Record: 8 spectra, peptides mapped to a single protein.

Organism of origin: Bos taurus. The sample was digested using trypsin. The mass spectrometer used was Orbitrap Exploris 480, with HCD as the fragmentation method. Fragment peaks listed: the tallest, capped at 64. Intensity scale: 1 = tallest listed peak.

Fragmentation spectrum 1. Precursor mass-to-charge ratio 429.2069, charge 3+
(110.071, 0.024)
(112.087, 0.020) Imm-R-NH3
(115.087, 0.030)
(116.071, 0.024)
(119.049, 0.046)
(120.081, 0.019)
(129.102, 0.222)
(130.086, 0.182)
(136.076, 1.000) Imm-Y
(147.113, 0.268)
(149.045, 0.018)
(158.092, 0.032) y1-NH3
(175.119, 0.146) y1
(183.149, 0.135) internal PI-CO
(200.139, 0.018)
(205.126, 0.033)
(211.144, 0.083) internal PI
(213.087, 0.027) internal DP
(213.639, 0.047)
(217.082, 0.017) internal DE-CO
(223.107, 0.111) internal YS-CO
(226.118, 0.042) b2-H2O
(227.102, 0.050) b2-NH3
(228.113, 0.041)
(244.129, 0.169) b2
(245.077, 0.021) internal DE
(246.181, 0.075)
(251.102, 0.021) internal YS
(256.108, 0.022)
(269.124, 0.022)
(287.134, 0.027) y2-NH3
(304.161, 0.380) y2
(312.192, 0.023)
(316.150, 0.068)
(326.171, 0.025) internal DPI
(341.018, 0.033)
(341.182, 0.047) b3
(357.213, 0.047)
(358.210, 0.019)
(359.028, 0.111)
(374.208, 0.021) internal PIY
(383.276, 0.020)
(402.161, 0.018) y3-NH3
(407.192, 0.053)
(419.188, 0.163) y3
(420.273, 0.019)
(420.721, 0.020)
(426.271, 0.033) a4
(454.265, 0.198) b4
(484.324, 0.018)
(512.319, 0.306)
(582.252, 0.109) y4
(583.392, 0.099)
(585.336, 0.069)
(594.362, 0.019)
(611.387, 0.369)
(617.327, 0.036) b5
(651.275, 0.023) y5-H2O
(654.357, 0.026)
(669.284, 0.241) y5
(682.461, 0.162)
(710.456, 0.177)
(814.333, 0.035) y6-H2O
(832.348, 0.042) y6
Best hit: KDPIYSYDER
Certainty: 99%
Other contenders: n/a

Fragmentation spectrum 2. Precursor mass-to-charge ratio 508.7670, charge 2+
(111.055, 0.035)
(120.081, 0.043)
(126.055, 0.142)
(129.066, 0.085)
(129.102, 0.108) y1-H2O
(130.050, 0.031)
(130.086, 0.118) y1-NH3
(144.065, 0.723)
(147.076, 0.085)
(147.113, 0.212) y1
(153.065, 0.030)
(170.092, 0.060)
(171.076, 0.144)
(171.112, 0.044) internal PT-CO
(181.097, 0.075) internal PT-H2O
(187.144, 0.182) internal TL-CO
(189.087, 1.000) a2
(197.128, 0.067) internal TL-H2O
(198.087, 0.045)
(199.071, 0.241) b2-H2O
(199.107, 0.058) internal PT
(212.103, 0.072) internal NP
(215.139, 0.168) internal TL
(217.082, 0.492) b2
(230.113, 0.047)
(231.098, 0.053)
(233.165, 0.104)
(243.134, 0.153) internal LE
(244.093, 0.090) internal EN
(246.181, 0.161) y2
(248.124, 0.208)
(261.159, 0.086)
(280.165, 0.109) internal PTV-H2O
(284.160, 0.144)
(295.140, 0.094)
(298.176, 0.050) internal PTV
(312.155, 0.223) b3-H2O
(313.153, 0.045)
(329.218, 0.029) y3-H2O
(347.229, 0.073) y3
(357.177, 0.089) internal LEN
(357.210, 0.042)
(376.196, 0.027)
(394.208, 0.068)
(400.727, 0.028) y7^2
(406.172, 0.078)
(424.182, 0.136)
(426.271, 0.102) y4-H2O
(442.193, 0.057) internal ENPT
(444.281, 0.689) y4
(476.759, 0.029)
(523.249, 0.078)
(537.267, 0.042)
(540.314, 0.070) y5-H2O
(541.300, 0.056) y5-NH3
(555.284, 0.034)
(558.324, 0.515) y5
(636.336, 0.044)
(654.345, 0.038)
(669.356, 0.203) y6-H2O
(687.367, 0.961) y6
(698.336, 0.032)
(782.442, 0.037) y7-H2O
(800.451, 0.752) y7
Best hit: DTLENPTVK
Certainty: 99%
Other contenders: n/a

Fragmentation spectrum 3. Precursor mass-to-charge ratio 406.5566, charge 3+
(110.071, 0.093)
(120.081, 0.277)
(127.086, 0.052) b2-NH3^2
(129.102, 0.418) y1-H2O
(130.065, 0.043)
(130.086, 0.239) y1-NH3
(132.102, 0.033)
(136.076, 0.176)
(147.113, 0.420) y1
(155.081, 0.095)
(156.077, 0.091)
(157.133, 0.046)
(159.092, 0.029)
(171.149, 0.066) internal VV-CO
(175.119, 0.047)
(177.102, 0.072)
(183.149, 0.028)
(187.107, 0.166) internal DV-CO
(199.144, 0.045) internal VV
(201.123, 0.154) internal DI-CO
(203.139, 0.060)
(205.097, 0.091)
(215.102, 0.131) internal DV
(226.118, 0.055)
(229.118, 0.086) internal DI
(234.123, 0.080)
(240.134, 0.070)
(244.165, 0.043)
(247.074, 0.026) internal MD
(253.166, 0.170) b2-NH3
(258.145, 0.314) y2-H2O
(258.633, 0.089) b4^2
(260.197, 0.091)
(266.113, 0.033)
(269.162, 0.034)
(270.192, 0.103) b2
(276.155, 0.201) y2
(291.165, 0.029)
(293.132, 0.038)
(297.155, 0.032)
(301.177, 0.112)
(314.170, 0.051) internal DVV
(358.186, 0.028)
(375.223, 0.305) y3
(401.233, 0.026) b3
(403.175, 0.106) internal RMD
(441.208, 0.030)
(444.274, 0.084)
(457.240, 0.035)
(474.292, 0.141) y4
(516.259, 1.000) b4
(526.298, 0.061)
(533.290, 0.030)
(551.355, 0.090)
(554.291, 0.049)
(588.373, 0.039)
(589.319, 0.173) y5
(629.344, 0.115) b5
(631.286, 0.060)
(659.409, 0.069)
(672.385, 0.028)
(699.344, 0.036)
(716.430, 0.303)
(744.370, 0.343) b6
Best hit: IRMDIDVVEK
Certainty: 99%
Other contenders: n/a

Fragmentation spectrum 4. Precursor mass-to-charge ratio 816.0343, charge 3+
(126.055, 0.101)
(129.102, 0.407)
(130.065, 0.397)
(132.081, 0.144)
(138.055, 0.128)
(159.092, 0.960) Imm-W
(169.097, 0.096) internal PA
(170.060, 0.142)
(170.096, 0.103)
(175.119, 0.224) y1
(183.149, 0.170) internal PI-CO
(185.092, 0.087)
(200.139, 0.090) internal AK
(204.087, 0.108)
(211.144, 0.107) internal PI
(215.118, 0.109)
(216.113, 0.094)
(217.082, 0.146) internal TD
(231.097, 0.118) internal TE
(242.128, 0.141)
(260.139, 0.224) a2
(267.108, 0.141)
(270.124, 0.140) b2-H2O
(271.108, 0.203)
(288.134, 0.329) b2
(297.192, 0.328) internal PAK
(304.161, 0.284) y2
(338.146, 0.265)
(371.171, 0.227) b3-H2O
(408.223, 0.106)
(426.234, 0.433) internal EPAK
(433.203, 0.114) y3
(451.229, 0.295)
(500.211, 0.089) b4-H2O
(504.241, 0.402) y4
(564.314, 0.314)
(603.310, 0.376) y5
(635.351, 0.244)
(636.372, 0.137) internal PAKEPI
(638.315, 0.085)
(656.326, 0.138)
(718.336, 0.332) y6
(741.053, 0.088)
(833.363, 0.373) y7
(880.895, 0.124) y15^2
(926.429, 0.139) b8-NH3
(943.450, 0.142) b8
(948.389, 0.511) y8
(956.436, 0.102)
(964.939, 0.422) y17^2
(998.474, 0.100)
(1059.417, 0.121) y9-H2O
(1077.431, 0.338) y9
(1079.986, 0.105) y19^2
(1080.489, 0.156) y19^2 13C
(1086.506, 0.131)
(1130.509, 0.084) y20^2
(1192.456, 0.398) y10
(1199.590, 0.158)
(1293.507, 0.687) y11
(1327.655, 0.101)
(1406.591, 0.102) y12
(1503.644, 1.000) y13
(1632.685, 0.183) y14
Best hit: WTTEPAKEPITDEDDDVAEER
Certainty: 99%
Other contenders: n/a

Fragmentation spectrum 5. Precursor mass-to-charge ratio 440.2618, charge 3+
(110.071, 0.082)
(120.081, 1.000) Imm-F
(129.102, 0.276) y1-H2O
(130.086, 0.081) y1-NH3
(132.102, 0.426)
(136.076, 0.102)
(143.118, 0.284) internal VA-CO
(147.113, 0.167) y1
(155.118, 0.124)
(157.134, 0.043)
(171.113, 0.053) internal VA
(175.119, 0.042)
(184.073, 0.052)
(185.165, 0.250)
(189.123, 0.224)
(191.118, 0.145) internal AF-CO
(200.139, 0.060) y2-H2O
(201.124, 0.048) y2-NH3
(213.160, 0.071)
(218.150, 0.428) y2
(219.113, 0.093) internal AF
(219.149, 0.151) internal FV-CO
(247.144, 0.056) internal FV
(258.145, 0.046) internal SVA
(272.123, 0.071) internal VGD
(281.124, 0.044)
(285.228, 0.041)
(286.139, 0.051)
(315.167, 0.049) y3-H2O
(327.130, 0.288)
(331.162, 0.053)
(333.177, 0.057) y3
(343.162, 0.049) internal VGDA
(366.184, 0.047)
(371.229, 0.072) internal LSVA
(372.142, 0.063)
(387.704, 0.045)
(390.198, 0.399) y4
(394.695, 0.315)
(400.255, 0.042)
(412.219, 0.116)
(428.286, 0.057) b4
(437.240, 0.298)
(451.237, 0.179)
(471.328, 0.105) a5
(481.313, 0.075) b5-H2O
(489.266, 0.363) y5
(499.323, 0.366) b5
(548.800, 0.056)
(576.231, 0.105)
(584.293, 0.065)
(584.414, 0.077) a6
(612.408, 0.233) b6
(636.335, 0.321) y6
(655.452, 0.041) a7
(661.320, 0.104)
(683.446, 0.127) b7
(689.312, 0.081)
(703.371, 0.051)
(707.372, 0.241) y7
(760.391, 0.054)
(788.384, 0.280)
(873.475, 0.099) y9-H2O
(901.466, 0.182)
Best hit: KLSVAIAFVGDAK
Certainty: 99%
Other contenders: n/a

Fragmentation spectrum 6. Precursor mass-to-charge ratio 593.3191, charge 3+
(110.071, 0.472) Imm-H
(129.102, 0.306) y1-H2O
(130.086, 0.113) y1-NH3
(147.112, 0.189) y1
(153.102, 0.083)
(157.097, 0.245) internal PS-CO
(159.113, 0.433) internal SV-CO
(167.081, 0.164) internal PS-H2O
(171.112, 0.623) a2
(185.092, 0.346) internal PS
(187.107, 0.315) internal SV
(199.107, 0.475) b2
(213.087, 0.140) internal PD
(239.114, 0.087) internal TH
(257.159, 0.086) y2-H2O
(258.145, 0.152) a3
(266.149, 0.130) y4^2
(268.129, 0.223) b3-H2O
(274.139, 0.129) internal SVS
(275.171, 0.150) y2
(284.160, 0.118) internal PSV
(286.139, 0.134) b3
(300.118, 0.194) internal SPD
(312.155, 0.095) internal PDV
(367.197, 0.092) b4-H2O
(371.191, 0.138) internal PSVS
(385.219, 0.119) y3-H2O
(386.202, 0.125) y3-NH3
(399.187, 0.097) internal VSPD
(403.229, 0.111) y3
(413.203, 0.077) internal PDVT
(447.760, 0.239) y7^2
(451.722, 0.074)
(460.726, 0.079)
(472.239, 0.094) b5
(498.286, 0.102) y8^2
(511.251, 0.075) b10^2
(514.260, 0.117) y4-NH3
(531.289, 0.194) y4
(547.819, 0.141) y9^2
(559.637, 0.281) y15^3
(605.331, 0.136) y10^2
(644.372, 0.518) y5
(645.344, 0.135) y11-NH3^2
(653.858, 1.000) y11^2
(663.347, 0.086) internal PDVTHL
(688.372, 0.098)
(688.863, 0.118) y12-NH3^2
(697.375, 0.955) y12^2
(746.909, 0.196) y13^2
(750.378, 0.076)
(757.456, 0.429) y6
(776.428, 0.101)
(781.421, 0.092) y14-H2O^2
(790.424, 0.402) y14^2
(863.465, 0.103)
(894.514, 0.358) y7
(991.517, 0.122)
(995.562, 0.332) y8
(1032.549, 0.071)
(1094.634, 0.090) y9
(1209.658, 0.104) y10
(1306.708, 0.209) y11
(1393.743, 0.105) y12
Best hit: TPSVSPDVTHLLQQQK
Certainty: 99%
Other contenders: n/a

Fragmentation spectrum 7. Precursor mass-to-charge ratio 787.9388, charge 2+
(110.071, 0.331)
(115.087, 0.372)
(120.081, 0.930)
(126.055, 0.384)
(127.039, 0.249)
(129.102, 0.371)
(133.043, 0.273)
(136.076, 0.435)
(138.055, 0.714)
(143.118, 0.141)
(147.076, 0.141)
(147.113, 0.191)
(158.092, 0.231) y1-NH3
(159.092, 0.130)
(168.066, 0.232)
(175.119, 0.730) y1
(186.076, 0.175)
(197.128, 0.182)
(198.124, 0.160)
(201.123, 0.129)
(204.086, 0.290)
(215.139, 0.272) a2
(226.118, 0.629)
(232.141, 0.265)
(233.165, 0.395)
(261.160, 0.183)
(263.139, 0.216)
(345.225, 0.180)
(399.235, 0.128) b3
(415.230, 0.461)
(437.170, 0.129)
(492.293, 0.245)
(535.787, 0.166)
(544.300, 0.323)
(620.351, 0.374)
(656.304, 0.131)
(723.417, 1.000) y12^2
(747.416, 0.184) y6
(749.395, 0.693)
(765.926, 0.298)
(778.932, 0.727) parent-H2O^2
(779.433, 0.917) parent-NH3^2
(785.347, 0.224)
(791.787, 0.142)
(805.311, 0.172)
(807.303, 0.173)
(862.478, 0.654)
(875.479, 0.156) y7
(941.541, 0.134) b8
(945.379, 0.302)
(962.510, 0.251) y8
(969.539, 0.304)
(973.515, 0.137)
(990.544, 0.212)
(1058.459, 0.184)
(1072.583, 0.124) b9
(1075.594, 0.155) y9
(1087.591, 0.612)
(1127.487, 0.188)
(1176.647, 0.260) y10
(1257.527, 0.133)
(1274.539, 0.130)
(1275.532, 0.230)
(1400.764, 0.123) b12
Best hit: ELRTLSQLMNTLR
Certainty: 99%
Other contenders: n/a
Likely co-fragmented peptide: FLEEHEC[+57.0215]LSEPQLEQFLGR (3+, m/z 787.71): y2 232.141, b2 261.160, y3 345.225, y4 492.293, y5 620.351, b5 656.304, y6 749.395, b6 785.347, y7 862.478, b7 945.379, y8 990.544, b8 1058.459, y9 1087.591, b10 1274.539

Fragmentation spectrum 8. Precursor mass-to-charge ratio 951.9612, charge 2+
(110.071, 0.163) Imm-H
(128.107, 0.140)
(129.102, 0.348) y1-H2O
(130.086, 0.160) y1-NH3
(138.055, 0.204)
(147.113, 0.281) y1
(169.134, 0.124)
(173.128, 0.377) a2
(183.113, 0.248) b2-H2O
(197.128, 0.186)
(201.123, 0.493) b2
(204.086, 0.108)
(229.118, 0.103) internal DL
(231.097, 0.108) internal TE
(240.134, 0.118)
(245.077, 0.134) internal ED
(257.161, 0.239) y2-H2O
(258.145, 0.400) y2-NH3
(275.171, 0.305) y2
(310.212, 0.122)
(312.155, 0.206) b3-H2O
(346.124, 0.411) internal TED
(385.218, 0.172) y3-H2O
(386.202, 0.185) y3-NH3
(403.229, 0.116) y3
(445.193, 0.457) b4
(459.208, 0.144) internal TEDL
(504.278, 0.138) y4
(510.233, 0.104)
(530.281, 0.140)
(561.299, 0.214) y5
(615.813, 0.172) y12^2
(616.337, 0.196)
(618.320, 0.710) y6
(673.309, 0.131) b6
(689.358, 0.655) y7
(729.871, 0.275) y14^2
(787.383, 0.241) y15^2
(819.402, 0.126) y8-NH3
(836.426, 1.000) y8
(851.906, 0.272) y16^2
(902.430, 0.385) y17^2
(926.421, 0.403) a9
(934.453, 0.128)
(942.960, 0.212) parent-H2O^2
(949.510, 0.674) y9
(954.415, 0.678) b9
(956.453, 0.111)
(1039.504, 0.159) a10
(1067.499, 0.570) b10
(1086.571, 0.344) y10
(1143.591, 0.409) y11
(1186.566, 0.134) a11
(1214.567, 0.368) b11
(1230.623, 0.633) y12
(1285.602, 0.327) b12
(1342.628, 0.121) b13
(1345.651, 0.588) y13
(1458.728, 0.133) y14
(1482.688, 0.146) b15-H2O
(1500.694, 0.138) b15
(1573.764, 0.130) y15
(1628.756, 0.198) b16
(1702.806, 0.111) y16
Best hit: VTEDLDSGHLFAGGTQQK
Certainty: 99%
Other contenders: n/a

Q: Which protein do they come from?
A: Retinal-specific phospholipid-transporting ATPase ABCA4 (ABCA4, F1MWM0).